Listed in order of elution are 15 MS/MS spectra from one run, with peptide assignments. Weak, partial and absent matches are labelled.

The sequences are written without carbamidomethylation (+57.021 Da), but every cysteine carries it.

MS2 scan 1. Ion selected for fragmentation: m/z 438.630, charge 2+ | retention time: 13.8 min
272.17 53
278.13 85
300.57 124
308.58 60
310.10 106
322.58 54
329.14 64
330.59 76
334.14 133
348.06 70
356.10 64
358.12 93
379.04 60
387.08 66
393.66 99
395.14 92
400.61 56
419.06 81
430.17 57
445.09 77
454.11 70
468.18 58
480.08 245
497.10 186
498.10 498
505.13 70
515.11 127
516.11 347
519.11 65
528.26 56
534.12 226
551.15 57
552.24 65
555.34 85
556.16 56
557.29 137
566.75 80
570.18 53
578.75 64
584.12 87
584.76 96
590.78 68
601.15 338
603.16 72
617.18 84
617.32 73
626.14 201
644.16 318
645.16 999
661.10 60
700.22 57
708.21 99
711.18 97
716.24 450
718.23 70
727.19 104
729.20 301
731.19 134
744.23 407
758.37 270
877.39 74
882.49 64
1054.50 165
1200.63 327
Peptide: FEGQEVD with an iron(III) ion in place of three protons (+52.911 Da) (unlocalised)
Match probability: 40%
Other contenders: other 60%
Interpreted peaks:
- 334.14: b3
- 626.14: b5-H2O
- 644.16: b5
- 711.18: y6-H2O
- 729.20: y6

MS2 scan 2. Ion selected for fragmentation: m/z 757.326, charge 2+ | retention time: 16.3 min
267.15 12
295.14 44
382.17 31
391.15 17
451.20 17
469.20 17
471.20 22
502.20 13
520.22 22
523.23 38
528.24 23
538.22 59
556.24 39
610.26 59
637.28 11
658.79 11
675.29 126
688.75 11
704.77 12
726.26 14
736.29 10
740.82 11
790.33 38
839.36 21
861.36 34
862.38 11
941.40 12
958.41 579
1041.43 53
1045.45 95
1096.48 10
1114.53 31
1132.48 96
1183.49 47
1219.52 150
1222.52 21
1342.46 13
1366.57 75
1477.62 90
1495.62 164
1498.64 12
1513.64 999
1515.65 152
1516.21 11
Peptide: FFSSSPADGEEQGR
Match probability: 99%
Termini: one end was not made by the enzyme; Order not fixed by the main ion series: G9-R14
Interpreted peaks:
- 267.15: a2
- 295.14: b2
- 382.17: b3
- 451.20: b4-H2O
- 469.20: b4
- 471.20: y9-NH3++
- 523.23: y10++
- 528.24: a5
- 538.22: b5-H2O
- 556.24: b5
- 610.26: y12++
- 675.29: y6
- 790.33: y7
- 839.36: b8
- 861.36: y8
- 941.40: y9-NH3
- 958.41: y9
- 1045.45: y10
- 1132.48: y11
- 1219.52: y12
- 1366.57: y13
- 1513.64: precursor

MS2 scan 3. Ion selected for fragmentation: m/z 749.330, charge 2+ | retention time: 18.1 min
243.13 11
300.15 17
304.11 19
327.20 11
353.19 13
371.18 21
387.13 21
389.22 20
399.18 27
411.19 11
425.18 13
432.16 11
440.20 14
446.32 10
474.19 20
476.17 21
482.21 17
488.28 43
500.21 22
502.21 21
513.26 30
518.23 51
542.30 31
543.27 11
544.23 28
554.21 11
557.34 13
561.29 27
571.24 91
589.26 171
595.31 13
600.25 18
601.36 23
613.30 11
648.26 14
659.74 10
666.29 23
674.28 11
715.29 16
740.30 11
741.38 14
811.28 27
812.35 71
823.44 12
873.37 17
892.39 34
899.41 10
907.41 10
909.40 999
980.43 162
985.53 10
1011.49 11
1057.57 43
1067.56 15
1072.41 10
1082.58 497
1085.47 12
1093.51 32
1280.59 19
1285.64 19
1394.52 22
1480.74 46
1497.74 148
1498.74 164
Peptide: SMGELAPPDGSTHAQ
Match probability: 90%
Termini: one end was not made by the enzyme; Order not fixed by the main ion series: S1-E4, D9-Q15
Interpreted peaks:
- 243.13: int EL
- 387.13: b4-H2O
- 482.21: y10-NH3++
- 500.21: b5-H2O
- 518.23: b5
- 571.24: b6-H2O
- 589.26: b6
- 715.29: y7
- 812.35: y8
- 892.39: y9-NH3
- 909.40: y9
- 980.43: y10
- 1093.51: y11

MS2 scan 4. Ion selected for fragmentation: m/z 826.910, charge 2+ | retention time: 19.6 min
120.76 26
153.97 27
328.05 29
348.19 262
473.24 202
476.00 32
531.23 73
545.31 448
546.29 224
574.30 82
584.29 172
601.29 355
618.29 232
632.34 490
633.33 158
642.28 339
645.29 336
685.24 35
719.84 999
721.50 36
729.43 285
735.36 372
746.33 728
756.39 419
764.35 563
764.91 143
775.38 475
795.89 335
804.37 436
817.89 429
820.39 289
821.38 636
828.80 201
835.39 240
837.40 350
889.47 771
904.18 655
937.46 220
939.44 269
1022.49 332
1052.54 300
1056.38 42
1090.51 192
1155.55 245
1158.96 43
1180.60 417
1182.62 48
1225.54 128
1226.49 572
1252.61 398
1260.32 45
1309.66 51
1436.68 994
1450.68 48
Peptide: ASVSGAGAYGLSSPTTAR
Match probability: 75%
Other contenders: other 25%
Interpreted peaks:
- 473.24: b6
- 545.31: y5
- 601.29: b8
- 632.34: y6
- 746.33: b9-H2O
- 764.35: b9
- 821.38: b10
- 889.47: y9
- 1052.54: y10
- 1090.51: b13-H2O
- 1180.60: y12

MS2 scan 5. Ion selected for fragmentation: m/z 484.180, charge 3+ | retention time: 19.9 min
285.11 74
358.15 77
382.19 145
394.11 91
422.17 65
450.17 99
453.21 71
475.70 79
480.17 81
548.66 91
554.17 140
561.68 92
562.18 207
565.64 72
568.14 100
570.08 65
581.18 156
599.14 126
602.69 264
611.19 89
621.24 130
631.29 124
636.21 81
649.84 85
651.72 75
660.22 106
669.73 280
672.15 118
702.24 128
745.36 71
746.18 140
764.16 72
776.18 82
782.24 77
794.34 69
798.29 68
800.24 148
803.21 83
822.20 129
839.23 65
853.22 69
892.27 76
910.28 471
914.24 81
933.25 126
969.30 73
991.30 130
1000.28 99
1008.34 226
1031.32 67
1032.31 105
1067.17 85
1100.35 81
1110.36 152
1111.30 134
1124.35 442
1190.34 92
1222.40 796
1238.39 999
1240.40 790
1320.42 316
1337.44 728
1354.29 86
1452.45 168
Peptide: unassigned

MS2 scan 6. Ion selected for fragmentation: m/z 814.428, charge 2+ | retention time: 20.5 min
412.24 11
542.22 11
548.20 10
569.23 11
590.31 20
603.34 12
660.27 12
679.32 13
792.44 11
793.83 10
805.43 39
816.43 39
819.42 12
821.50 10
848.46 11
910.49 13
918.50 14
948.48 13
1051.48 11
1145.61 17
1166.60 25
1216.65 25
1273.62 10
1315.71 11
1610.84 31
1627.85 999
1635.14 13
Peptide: PQSVAQVVTQQDVTK
Match probability: 90%
Order not fixed by the main ion series: P1-S3, Q6-V7, D12-K15
Interpreted peaks:
- 590.31: y5
- 805.43: precursor-H2O++
- 819.42: y7
- 910.49: b9
- 918.50: y8
- 1145.61: y10
- 1166.60: b11
- 1216.65: y11
- 1315.71: y12
- 1627.85: precursor

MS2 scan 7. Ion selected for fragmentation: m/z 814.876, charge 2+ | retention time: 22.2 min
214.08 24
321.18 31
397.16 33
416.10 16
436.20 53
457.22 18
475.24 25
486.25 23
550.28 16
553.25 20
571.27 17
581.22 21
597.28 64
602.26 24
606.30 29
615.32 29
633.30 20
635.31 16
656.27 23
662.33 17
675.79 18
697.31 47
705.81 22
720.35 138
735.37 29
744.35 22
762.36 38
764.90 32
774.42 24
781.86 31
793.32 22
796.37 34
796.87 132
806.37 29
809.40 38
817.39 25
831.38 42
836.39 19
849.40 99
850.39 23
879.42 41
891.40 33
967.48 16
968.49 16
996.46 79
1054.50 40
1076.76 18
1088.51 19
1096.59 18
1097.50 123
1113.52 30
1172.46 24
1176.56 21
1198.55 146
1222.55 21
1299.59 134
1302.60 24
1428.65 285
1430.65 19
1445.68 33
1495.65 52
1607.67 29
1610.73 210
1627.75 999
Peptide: TVETTTFENGLDSSK
Match probability: 99%
Termini: one end was not made by the enzyme; Order not fixed by the main ion series: T1-V2, G10-L11, S13-K15
Interpreted peaks:
- 321.18: y3
- 436.20: y4
- 606.30: y6
- 633.30: b6
- 705.81: y13-H2O++
- 720.35: y7
- 762.36: b7-H2O
- 806.37: precursor-NH3++
- 831.38: y8-H2O
- 849.40: y8
- 891.40: b8-H2O
- 996.46: y9
- 1097.50: y10
- 1176.56: b11-NH3
- 1198.55: y11
- 1299.59: y12
- 1428.65: y13

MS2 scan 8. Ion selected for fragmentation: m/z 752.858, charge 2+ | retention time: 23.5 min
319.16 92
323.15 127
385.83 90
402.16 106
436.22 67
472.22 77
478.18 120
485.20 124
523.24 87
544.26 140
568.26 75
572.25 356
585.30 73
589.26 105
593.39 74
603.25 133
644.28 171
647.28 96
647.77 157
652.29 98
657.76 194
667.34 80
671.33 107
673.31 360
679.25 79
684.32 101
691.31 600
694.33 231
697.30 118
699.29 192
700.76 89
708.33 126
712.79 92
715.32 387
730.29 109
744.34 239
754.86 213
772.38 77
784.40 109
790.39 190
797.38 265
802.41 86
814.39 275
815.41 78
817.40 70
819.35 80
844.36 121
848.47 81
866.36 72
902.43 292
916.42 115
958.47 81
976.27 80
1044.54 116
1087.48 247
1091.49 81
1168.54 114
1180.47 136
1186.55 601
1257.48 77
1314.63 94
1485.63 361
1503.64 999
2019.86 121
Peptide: ALESADGAVSGEVQAT
Match probability: 90%
Termini: one end was not made by the enzyme; Order not fixed by the main ion series: A1-G7, S10-E12, A15-T16
Interpreted peaks:
- 319.16: y3
- 644.28: b7
- 673.31: y7-H2O
- 691.31: y7
- 697.30: b8-H2O
- 715.32: b8
- 744.34: precursor-NH3++
- 772.38: y8-H2O
- 790.39: y8
- 814.39: b9
- 1087.48: b12
- 1168.54: b13-H2O
- 1186.55: b13
- 1314.63: b14

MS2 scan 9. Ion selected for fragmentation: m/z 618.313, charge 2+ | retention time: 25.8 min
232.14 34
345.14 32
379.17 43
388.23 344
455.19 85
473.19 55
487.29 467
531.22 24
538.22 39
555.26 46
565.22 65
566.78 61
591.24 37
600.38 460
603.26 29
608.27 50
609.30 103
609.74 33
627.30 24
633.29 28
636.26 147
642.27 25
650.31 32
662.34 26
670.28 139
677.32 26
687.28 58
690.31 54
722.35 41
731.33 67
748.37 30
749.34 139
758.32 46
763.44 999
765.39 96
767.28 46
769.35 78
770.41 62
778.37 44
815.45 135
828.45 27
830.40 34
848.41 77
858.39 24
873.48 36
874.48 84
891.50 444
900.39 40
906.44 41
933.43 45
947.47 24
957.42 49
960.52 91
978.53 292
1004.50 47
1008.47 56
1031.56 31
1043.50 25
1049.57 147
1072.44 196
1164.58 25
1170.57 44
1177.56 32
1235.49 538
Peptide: ADASQYLVGVGR
Match probability: 99%
Termini: one end was not made by the enzyme; Order not fixed by the main ion series: G9-V10, G11-R12
Interpreted peaks:
- 232.14: y2
- 345.14: b4
- 388.23: y4
- 455.19: b5-H2O
- 473.19: b5
- 487.29: y5
- 600.38: y6
- 609.30: precursor-H2O++
- 636.26: b6
- 731.33: b7-H2O
- 749.34: b7
- 763.44: y7
- 830.40: b8-H2O
- 848.41: b8
- 874.48: y8-NH3
- 891.50: y8
- 960.52: y9-H2O
- 978.53: y9
- 1004.50: b10
- 1031.56: y10-H2O
- 1043.50: b11-H2O
- 1049.57: y10
- 1164.58: y11

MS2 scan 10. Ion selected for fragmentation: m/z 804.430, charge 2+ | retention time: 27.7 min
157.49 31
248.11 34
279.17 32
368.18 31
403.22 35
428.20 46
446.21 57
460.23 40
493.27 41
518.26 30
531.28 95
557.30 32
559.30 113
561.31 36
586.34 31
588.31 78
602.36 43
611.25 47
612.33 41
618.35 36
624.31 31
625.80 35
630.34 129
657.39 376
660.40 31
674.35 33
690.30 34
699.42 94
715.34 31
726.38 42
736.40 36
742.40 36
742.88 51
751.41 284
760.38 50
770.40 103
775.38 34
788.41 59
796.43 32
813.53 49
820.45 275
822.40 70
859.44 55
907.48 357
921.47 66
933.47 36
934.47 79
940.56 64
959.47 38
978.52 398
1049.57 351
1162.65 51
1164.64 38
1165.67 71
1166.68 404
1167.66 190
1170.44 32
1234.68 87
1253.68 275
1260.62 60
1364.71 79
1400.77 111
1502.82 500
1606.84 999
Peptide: VTSSALAASYPSINVK
Match probability: 90%
Termini: one end was not made by the enzyme; Order not fixed by the main ion series: V1-A5, P11-K16
Interpreted peaks:
- 559.30: b6
- 612.33: b7-H2O
- 630.34: b7
- 657.39: y6
- 770.40: b9-H2O
- 788.41: b9
- 820.45: y7
- 907.48: y8
- 933.47: b10-H2O
- 978.52: y9
- 1049.57: y10
- 1162.65: y11

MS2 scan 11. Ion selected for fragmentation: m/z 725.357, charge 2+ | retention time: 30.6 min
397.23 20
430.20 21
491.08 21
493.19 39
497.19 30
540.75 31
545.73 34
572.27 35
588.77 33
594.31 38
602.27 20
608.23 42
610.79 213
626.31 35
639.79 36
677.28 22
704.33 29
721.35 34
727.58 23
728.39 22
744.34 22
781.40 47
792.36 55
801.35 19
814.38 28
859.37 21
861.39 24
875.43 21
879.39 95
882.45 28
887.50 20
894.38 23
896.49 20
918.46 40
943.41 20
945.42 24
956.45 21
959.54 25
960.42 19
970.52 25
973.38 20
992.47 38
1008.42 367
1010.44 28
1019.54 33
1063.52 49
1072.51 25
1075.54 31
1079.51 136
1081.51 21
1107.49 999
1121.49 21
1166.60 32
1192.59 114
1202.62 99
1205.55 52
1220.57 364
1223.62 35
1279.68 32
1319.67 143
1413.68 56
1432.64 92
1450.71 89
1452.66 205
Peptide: AALMAISAISEGCR
Match probability: 80%
Other contenders: other 20%
Interpreted peaks:
- 588.77: y11-H2O++
- 608.23: y5
- 792.36: y7
- 879.39: y8
- 992.47: y9

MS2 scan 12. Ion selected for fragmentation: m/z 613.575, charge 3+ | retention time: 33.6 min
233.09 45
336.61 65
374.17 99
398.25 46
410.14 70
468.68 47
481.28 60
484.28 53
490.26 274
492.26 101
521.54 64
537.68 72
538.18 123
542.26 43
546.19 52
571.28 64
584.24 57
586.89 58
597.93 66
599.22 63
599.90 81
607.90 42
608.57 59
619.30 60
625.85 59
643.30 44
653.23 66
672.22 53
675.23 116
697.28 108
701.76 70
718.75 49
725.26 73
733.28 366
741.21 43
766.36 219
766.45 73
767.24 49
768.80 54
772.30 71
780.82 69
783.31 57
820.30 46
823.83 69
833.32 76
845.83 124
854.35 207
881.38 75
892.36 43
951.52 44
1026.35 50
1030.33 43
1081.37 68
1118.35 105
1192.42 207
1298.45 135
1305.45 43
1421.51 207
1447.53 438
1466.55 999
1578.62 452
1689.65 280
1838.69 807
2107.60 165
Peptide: MEIPATDFDFESANAK with an iron(III) ion in place of three protons (+52.911 Da); the site is not settled
Match probability: 90%
Interpreted peaks:
- 233.09: a2
- 336.61: y6++
- 374.17: b3
- 410.14: y7++
- 490.26: y5
- 542.26: b5
- 607.90: precursor-NH3+++
- 643.30: b6
- 672.22: y6
- 733.28: y13++
- 780.82: y14-H2O++
- 845.83: y15-NH3++
- 854.35: y15++
- 1081.37: y9
- 1447.53: y13-H2O
- 1578.62: y14
- 1689.65: y15-H2O
- 1838.69: precursor

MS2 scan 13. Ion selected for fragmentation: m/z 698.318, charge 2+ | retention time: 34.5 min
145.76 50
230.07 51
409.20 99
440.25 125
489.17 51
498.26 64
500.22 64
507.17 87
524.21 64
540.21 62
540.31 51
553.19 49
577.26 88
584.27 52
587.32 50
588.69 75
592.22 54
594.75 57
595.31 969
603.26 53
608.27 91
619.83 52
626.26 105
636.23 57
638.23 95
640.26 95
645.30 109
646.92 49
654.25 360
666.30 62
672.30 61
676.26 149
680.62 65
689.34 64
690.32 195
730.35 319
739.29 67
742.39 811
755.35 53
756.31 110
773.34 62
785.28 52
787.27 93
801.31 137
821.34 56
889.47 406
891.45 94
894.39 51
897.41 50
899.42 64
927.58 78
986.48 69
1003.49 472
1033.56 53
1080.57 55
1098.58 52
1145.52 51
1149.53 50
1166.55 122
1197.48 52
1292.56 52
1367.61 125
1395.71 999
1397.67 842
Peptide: NDYNFFPASLAH
Match probability: 75%
Other contenders: other 25%
Interpreted peaks:
- 440.25: int PASLA
- 489.17: b4-H2O
- 498.26: y5
- 507.17: b4
- 595.31: y6
- 636.23: b5-H2O
- 654.25: b5
- 742.39: y7
- 801.31: b6
- 889.47: y8
- 986.48: y9-NH3
- 1003.49: y9
- 1149.53: y10-NH3
- 1166.55: y10

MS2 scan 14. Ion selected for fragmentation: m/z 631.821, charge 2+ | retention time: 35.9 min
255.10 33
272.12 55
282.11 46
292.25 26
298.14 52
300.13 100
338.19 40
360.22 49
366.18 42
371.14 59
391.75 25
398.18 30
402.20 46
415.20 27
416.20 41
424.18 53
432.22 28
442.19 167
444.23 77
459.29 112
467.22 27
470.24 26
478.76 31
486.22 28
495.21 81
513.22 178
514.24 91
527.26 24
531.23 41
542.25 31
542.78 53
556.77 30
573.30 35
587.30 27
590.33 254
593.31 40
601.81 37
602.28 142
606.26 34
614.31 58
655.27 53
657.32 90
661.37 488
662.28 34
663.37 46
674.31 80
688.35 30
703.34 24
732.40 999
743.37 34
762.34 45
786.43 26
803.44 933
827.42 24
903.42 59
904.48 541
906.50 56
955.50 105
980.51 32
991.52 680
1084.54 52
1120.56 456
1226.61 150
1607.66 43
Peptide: ASAETAARLMEL
Match probability: 30%
Other contenders: ASAETAALRMEL 5%; other 65%
Interpreted peaks for the leading candidate:
- 442.19: b5-H2O
- 444.23: y8-NH3++
- 513.22: b6-H2O
- 531.23: b6
- 587.30: y11-H2O++
- 602.28: b7
- 661.37: y5
- 732.40: y6
- 803.44: y7
- 904.48: y8

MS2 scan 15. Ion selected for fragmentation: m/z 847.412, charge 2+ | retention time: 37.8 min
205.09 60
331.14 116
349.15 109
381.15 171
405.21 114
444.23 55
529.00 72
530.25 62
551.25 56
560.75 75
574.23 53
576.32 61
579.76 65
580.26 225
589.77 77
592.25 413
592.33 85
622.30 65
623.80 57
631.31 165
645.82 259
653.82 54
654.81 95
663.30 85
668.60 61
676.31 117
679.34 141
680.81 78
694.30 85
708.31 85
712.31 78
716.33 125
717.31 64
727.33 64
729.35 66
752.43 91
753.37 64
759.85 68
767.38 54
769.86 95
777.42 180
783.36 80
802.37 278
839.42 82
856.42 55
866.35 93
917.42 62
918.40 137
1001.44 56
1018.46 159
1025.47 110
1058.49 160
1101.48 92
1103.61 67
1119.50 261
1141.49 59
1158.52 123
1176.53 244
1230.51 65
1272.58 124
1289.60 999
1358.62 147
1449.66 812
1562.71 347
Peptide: HGGEPNPLDTTGLCLL
Match probability: 99%
Termini: one end was not made by the enzyme; Order not fixed by the main ion series: H1-E4, P5-N6, P7-D9
Interpreted peaks:
- 381.15: b4
- 444.23: int GLCL
- 551.25: b11-H2O++
- 574.23: b6-H2O
- 579.76: b12-H2O++
- 580.26: b12-NH3++
- 592.25: b6
- 716.33: b14-H2O++
- 777.42: y7
- 917.42: b9
- 1001.44: b10-NH3
- 1018.46: b10
- 1101.48: b11-H2O
- 1119.50: b11
- 1158.52: b12-H2O
- 1176.53: b12
- 1272.58: b13-NH3
- 1289.60: b13
- 1449.66: b14
- 1562.71: b15

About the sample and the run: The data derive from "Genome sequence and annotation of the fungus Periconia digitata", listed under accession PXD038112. Species: Periconia digitata. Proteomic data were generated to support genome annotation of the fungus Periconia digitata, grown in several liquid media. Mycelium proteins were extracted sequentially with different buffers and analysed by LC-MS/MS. Sample details: strain: Y3 (CNCM I-4278); material: mycelium. The protein sample was treated with trypsin for digestion. Note that the instrument was timsTOF Pro.